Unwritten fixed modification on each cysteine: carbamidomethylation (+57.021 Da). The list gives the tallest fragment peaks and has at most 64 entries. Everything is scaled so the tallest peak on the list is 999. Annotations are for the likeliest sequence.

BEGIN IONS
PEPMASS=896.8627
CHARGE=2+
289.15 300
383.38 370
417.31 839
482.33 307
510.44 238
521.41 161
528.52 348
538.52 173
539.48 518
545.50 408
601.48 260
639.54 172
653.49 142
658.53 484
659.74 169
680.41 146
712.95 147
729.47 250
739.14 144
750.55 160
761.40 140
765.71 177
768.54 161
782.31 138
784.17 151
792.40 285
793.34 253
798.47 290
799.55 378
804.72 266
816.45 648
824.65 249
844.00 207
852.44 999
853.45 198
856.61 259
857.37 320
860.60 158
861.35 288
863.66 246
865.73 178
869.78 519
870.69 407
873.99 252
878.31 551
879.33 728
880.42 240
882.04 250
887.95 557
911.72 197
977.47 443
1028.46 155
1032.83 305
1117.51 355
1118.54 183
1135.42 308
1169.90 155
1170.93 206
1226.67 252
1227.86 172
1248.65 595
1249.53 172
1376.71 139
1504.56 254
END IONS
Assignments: 289.15: y3 +GGR; 417.31: y5 +GA; 545.50: y6 +Q; 658.53: y7 +L; 729.47: y8 +A; 816.45: y9 +S; 1032.83: y11 +ES; 601.48: b5; 761.40: b6 +C; 977.47: b8 +ES; 1135.42: b10 +SA; 1248.65: b11 +L; 1376.71: b12 +Q; 1504.56: b14 +GA; 1117.51: b10-H2O; 887.95: precursor-H2O++; 1249.53: b11 iso1
Proposed peptide: (-17.03)-QEECACESSALQGAGGR - firm
Molecular formula: C68H109N23O30S2
Precursor error: -2.4 ppm
Intensity explained: 34%
Cleavages seen: 8 of 16
Source protein: Protrudin (Zfyve27, Q3TXX3)
Residues: 243-259
Species: Mus musculus

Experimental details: Biological source: Mus musculus. Experimental condition: strain: Neuro2A; material: cells; extract: FLAG immunoprecipitate. Cleavage enzyme: trypsin. The mass spectrometer used for acquisition was LTQ Orbitrap. Fragment m/z values are accurate only to about 0.5.